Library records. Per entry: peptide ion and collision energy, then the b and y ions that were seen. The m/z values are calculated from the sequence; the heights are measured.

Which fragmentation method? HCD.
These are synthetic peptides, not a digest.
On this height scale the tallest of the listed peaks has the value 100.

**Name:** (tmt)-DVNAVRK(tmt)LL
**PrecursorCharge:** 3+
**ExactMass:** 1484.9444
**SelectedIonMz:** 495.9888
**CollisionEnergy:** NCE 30
Peak m/z	INTENSITY	assignment
132.102	8	y1
245.186	25	y2
345.197	75	b1
429.310	17	y5^2
442.761	58	b6^2
444.266	25	b2
464.829	17	y6^2
521.850	8	y7^2
558.308	42	b3
571.385	100	y8^2
602.444	33	y3
629.346	42	b4
$$$$

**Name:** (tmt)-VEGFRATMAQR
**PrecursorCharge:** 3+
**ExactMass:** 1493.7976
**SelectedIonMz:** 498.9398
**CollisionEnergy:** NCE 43
Peak m/z	INTENSITY	assignment
175.119	100	y1
303.178	7	y2
329.239	21	b1
374.215	15	y3
409.740	7	b5^2
458.281	22	b2
495.782	18	b7^2
505.255	17	y4
515.303	40	b3
519.269	18	y9^2
561.302	17	b8^2
583.790	10	y10^2
596.821	9	b9^2
606.303	20	y5
660.850	9	b10^2
662.371	15	b4
677.340	30	y6
$$$$

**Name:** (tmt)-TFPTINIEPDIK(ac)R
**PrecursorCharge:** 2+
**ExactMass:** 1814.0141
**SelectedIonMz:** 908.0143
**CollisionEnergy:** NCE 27
Peak m/z	INTENSITY	assignment
175.119	31	y1
331.218	58	b1
458.309	79	y3
478.286	100	b2
669.375	11	y11^2
670.388	75	y5
676.387	10	b4
742.909	14	y12^2
789.471	17	b5
799.431	15	y6
903.514	14	b6
912.515	11	y7
1016.598	15	b7
1026.558	24	y8
1139.642	12	y9
1145.640	45	b8
1240.690	6	y10
1337.742	60	y11
1357.720	27	b10
1484.811	15	y12
$$$$

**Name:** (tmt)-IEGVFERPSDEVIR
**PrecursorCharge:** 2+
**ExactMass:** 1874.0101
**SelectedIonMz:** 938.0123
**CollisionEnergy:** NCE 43
Peak m/z	INTENSITY	assignment
175.119	100	y1
288.203	12	y2
343.254	38	b1
387.271	24	y3
472.297	38	b2
516.314	69	y4
529.318	46	b3
530.803	4	b7^2
628.387	45	b4
631.341	7	y5
680.359	20	b10^2
702.367	7	y12^2
744.880	8	b11^2
775.455	26	b5
794.414	6	b12^2
815.426	29	y7
904.498	20	b6
1060.599	5	b7
1247.638	4	y10
1359.711	18	b10
1488.753	4	b11
$$$$